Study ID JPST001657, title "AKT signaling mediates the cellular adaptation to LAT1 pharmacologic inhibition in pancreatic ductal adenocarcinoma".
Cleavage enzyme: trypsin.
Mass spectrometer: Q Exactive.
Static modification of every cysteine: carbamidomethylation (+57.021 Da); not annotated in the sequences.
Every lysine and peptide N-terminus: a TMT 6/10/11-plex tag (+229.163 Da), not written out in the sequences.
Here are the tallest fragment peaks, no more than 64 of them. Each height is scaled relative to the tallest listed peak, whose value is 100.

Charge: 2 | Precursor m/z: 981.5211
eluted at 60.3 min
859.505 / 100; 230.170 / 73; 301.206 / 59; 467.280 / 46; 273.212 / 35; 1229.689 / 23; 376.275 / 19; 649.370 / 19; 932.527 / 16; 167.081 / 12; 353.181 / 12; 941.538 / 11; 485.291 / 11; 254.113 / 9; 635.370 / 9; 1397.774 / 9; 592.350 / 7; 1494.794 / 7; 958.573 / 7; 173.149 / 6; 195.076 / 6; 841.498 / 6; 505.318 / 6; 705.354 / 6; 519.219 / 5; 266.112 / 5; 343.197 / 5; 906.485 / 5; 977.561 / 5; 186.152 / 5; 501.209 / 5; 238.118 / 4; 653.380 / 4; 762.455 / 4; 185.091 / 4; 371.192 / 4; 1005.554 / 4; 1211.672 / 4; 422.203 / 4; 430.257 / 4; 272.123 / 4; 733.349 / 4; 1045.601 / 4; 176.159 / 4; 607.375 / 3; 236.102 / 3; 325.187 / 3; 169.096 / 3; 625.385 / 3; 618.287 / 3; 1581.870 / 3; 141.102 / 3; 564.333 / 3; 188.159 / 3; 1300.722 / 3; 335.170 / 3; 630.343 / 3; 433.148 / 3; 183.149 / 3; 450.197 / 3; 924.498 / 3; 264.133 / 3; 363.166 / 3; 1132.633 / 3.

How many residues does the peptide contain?
Number of residues: 15.

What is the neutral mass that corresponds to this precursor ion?
The expression (m/z − 1.00728) × 2 evaluates to 1961.028 Da.

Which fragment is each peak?
376.275 (y1); 505.318 (y2); 592.350 (y3); 649.370 (y4); 762.455 (y5); 859.505 (y6); 958.573 (y7); 1045.601 (y8); 1132.633 (y9); 1229.689 (y10); 1300.722 (y11); 1397.774 (y12); 301.206 (b1); 733.349 (b5); 841.498 (y6-H2O); 941.538 (y7-NH3); 1211.672 (y10-H2O); 467.280 (b3-H3PO4); 564.333 (b4-H3PO4); 635.370 (b5-H3PO4); 906.485 (b8-H3PO4); 1005.554 (b9-H3PO4); 273.212 (a1); 705.354 (a5); 932.527 (p-H3PO4++); 141.102 (int(PA-CO)); 167.081 (int(PS-H2O)); 169.096 (int(PA)); 185.091 (int(PS)); 254.113 (int(PSS-H2O)); 272.123 (int(PSS)); 353.181 (int(PAPS)); 371.192 (int(PSSV)); 433.148 (int(PS(ph)PA)); 230.170 (whole tag)

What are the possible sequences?
APS(ph)PAPSSVPLGSEK - 99%

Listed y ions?
y1, y2, y3, y4, y5, y6, y7, y8, y9, y10, y11 and y12.

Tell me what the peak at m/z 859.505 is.
m/z 859.505 corresponds to y6, i.e. the last 6 residues (PLGSEK), charge 1+.